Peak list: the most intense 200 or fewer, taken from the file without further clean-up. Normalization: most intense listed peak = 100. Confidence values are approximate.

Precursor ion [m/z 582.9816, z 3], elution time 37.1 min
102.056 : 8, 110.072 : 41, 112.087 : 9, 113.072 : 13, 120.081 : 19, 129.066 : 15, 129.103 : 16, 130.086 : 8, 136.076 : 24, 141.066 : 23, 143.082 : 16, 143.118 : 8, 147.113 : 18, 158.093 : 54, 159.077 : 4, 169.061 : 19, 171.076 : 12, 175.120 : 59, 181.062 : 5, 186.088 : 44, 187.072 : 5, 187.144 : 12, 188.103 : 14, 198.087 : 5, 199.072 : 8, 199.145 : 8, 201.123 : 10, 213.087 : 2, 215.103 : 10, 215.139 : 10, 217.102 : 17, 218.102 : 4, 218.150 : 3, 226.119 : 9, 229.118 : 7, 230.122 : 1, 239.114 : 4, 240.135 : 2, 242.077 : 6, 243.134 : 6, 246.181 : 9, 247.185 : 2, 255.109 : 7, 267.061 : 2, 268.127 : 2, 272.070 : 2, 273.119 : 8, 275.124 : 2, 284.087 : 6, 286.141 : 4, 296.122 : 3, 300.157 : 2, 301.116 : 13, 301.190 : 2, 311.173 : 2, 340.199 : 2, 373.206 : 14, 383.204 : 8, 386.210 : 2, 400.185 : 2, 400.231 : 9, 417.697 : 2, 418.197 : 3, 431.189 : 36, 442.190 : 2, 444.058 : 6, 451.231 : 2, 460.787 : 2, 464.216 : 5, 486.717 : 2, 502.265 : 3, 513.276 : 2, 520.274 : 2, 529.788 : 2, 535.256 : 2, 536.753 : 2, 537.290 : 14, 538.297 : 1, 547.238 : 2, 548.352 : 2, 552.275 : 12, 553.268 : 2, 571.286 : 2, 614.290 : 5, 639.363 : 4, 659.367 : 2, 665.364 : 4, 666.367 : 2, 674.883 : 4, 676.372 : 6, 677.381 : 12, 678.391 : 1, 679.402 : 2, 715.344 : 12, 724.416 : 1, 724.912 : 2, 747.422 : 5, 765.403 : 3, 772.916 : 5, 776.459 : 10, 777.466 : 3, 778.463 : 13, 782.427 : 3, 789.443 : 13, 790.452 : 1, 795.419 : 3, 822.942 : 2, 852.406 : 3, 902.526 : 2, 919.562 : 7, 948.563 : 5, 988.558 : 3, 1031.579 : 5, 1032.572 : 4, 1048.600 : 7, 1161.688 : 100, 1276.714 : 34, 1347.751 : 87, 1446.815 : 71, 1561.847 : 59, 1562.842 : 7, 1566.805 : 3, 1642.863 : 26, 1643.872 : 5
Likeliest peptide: NADVADIEIIRHPQR - 99%
Modifications: none
Monoisotopic mass: 1745.9173 Da
Precursor mass error: +3.3 ppm
Intensity explained: 58%
Backbone bonds with an ion: 10 of 14
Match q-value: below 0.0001
Precursor neutral mass: 1745.923 Da
Order not fixed by the main ion series: N1-A2, I9-R11, P13-Q14
Annotated peaks: imm E at 102.056, imm H at 110.072, imm R-NH3 at 112.087, a2 at 158.093, internal AD-CO at 159.077, b2-NH3 at 169.061, y1 at 175.120, b2 at 186.088, internal AD at 187.072, internal DI-CO at 201.123, internal DV at 215.103, internal IE-CO at 215.139, internal PQ at 226.119, internal DI at 229.118, internal DI iso1 at 230.122, internal IE at 243.134, a3 at 273.119, b3-NH3 at 284.087, internal ADV at 286.141, internal ADI at 300.157, b3 at 301.116, y3-NH3 at 383.204, b4 at 400.185, y3 at 400.231, y4 at 537.290, y4 iso1 at 538.297, y5-NH3 at 676.372, y13-NH3(2+) at 772.916, y6-NH3 at 789.443, y6-NH3 iso1 at 790.452, y7-NH3 at 902.526, y7 at 919.562, y8-NH3 at 1031.579, y8 at 1048.600, y9 at 1161.688, y10 at 1276.714, y11 at 1347.751, y12 at 1446.815, y13 at 1561.847, y13 iso1 at 1562.842

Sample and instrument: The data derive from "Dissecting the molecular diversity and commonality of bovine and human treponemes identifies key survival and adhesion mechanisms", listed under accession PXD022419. Sample details: material: cell pellet. Enzyme: trypsin. The data come from Q Exactive.